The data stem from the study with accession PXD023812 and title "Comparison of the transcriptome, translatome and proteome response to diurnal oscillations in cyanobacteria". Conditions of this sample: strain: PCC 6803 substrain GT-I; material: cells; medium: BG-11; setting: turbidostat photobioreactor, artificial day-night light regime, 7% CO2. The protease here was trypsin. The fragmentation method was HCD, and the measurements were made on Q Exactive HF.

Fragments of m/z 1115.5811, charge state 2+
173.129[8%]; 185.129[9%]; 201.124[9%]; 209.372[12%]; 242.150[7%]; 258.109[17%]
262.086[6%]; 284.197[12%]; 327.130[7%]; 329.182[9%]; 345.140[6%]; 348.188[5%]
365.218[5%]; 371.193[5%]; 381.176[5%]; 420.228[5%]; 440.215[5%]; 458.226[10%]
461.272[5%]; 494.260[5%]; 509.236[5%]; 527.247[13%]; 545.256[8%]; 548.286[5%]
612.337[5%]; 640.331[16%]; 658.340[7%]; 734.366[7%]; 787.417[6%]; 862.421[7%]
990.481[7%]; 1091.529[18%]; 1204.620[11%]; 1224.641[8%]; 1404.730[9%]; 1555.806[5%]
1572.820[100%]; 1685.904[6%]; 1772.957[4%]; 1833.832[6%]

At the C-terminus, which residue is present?
K, that is, lysine.

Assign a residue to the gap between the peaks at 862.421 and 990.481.
The step is 128.060; glutamine (Q) has residue mass 128.059 and matches it.

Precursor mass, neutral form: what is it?
From (m/z − 1.00728) × 2 we get 2229.148 Da.

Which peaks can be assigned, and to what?
y4 at 420.228, y5 at 548.286, y6 at 734.366, y7 at 862.421, y8 at 990.481, y9 at 1091.529, y10 at 1204.620, y12 at 1404.730, y14 at 1572.820, y15 at 1685.904, b2 at 201.124, b3 at 329.182, b4 at 458.226, b5 at 545.256, b6 at 658.340, y14-NH3 at 1555.806, b4-H2O at 440.215, b5-H2O at 527.247, b6-H2O at 640.331, a2 at 173.129, LQ internal at 242.150, QE internal at 258.109, QES-H2O internal at 327.130, QES internal at 345.140, LQE internal at 371.193

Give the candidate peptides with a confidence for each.
SLQESLPASLITQQWQAMAK
ID confidence: near certain, 99%

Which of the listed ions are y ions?
y4, y5, y6, y7, y8, y9, y10, y12, y14 and y15.